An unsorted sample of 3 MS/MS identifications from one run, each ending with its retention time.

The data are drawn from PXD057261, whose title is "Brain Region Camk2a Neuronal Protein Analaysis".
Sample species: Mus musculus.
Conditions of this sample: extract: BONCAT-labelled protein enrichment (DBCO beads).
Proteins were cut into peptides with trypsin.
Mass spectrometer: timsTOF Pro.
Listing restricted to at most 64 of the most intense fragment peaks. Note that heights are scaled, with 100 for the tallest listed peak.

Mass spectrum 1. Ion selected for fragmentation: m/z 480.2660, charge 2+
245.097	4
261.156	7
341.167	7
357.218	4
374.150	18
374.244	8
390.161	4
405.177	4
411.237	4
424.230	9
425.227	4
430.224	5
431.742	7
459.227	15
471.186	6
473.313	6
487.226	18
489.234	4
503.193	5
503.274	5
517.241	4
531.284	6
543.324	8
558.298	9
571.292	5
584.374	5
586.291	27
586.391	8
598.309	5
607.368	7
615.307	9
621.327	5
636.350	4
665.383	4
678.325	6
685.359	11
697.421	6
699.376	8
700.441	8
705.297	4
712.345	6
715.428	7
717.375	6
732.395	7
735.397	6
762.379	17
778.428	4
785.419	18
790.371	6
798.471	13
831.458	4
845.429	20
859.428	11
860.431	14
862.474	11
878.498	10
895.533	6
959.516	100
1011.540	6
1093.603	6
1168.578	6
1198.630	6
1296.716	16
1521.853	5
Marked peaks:
261.156 → y2 +NK
374.244 → y3 +L
473.313 → y4 +V
586.391 → y5 +I
715.428 → y6 +E
862.474 → y7 +M[Oxidation]
431.742 → y7^2
245.097 → b2 +PM[Oxidation]
487.226 → b4 +EI
586.291 → b5 +V
699.376 → b6 +L
357.218 → y3-NH3
697.421 → y6-H2O
798.471 → y7-CH4SO
845.429 → y7-NH3
459.227 → a4
558.298 → a5
Peptide: PM[Oxidation]EIVLNK
Match confidence: confident, 99%
RT: 18.9 min

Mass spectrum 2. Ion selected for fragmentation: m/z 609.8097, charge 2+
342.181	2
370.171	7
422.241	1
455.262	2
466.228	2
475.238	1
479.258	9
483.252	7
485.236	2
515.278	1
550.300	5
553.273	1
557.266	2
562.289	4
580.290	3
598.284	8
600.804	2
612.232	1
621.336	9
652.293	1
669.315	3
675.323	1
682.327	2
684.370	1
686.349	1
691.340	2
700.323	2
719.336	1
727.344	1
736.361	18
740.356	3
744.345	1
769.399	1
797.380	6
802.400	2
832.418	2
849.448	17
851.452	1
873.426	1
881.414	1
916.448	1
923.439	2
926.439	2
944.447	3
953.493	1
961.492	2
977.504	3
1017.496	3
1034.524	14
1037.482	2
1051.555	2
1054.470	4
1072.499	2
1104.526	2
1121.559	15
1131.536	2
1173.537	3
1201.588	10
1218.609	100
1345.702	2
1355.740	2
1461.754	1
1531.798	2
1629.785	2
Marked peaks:
422.241 → y3 +FQK
479.258 → y4 +G
550.300 → y5 +A
621.336 → y6 +A
736.361 → y7 +D
849.448 → y8 +L
977.504 → y9 +Q
1034.524 → y10 +G
1121.559 → y11 +S
370.171 → b4
483.252 → b5 +L
598.284 → b6 +D
669.315 → b7 +A
740.356 → b8 +A
797.380 → b9 +G
944.447 → b10 +F
1072.499 → b11 +Q
719.336 → y7-NH3
832.418 → y8-NH3
1017.496 → y10-NH3
1104.526 → y11-NH3
466.228 → b5-NH3
652.293 → b7-NH3
926.439 → b10-H2O
455.262 → a5
916.448 → a10
600.804 → precursor-H2O^2
1218.609 → precursor
Peptide: PSGQLDAAGFQK
Match confidence: confident, 99%
RT: 13.6 min

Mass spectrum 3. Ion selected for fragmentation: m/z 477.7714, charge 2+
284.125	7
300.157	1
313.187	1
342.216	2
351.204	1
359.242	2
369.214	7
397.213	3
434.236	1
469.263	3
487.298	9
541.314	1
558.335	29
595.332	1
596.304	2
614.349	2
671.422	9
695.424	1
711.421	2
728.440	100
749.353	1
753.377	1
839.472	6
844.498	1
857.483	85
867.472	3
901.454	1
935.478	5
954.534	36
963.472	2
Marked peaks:
359.242 → y3 +LAR
487.298 → y4 +Q
558.335 → y5 +A
671.422 → y6 +L
728.440 → y7 +G
857.483 → y8 +E
284.125 → b3 +PEG
397.213 → b4 +L
596.304 → b6 +AQ
342.216 → y3-NH3
541.314 → y5-NH3
711.421 → y7-NH3
839.472 → y8-H2O
369.214 → a4
469.263 → precursor-NH3^2
954.534 → precursor
300.157 → internal-EGL
313.187 → internal-LAQ
Peptide: PEGLAQLAR
Match confidence: confident, 99%
RT: 29.0 min